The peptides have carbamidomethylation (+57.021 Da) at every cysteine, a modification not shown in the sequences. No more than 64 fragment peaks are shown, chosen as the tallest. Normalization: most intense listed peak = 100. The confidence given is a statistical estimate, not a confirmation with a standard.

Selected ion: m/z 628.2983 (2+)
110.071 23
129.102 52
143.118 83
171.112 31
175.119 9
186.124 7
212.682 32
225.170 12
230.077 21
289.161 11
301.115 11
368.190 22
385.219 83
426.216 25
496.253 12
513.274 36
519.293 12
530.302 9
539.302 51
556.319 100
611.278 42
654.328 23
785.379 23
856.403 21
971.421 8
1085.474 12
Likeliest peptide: AVNDAMDIHGGR
Estimated confidence: confident, 99%
Mods: none
Mass error: +3.6 ppm
Bond coverage: 9 of 11
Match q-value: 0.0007
Measured neutral mass: 1254.582 Da
Residues the ladder does not order: A1-V2
Peak identities: a2 (143.118), y5 (539.302), b2 (171.112), y4 (426.216), H immonium (110.071), y7 (785.379), y6 (654.328), y8 (856.403), internal ND (230.077), y10 (1085.474), internal NDA (301.115), y3 (289.161), y1 (175.119), y9 (971.421)

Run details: The analysed material came from Hyphomicrobium sp. MC8b. Experimental condition: strain: MC8b; material: cells; medium: mineral minimal medium; time: exponential phase; genome: PRJEB40967. The protein sample was treated with trypsin for digestion. The mass spectrometer used for acquisition was Q Exactive HF.